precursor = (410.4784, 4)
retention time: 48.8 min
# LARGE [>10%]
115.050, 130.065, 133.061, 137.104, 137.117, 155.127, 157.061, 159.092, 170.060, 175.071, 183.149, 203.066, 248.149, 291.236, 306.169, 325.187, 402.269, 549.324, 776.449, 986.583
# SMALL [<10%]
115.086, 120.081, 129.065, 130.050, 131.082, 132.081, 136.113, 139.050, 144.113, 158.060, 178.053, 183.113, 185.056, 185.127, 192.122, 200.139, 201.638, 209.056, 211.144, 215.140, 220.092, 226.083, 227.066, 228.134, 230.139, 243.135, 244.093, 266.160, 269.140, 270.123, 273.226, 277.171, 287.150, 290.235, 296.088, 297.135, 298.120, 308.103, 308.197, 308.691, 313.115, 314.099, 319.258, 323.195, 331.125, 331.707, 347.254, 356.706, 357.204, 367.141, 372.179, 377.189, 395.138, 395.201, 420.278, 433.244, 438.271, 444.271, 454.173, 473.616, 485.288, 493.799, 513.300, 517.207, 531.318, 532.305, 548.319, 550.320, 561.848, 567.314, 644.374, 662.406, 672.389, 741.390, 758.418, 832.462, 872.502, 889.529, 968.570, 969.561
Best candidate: SDQWK(+8)PLNLEEK(+8)K(+8)
Match confidence: almost certain, 99%
PTMs: a heavy SILAC label on K5, a heavy SILAC label on K12 and a heavy SILAC label on K13
Elemental formula: C54[13C]18H115N13[15N]6O23
Precursor mass error: +0.4 ppm
Explained intensity: 52%
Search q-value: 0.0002
Protein match: Eukaryotic translation initiation factor 4 gamma 1 (EIF4G1, Q04637)
Precursor neutral mass: 1637.884 Da
Order not fixed by the main ion series: S1-D2
Labelled peaks:
y1-H2O	137.117
y1	155.127
W immonium	159.092
a2	175.071
b2-H2O	185.056
y3-H2O^2	201.638
b2	203.066
y4-H2O^2	266.160
y2-H2O	273.226
y2	291.236
b3-H2O	313.115
b3-NH3	314.099
y5-NH3^2	323.195
internal-PLN	325.187
b3	331.125
y5^2	331.707
internal-K(+8)PL	347.254
internal-LEE	372.179
internal-EEK(+8)-H2O	377.189
internal-EEK(+8)	395.201
y3-H2O	402.269
y3	420.278
internal-PLNL	438.271
y8-NH3^2	485.288
y8^2	493.799
b4	517.207
y4-H2O	531.318
y4	549.324
y9^2	561.848
internal-PLNLE	567.314
y5	662.406
y6	776.449
y7-NH3	872.502
y7	889.529
y8-H2O	968.570
y8-NH3	969.561
y8	986.583

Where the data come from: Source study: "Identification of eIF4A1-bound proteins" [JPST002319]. The biological source of the sample is Homo sapiens. Recorded for this sample: strain: HEK293; material: cells; extract: streptavidin pulldown; silac mix: light naive cells vs heavy SBP-tagged eIF4A1-expressing cells. Enzyme used for proteolysis: trypsin. These spectra were measured on Q Exactive.